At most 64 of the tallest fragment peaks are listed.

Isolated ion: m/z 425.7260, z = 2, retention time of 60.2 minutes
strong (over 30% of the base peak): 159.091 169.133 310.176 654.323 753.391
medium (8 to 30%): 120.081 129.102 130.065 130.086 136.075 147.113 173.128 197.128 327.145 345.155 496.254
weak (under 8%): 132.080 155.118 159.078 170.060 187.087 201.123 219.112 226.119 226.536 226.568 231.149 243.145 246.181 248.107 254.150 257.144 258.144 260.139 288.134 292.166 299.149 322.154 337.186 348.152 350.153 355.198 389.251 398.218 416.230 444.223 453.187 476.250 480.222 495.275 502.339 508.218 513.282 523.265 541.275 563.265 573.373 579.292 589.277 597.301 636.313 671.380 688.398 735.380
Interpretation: PVGTWYK (99%)
Chemical formula: C42H59N9O10
Monoisotopic mass: 849.4385 Da
Intensity explained: 75%
Cleavages seen: 6 of 6
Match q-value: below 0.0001
Protein: ABC-type dipeptide transport system, periplasmic component (Ferpe_0409, H9UAK6)
Location: 269-275
Taxon: Fervidobacterium pennivorans
Residues the ladder does not order: none
Marked peaks: a2 169.133; imm(W) 159.091; y5 654.323; y6 753.391; y2 310.176; y1-H2O 129.102; y1 147.113; imm(Y) 136.075; internal-GTW-H2O 327.145; b2 197.128; y1-NH3 130.086; y3 496.254; internal-GTW 345.155; y5-H2O 636.313; b4 355.198; a5 513.282; y4 597.301; y2-H2O 292.166; b3 254.150; b4-H2O 337.186; b5-H2O 523.265; internal-TW 288.134; y6-H2O 735.380; internal-VGTW 444.223; internal-GTWY 508.218; b5 541.275; internal-TW-CO 260.139; internal-GT 159.078; internal-VGT 258.144; y4-H2O 579.292

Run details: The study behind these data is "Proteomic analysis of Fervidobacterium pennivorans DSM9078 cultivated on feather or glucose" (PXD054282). Source organism: Fervidobacterium pennivorans DSM 9078. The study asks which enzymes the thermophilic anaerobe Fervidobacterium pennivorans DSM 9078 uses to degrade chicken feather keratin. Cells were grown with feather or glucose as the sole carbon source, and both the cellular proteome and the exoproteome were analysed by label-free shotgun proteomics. Enzyme used for proteolysis: trypsin. Which instrument? Orbitrap Exploris 480.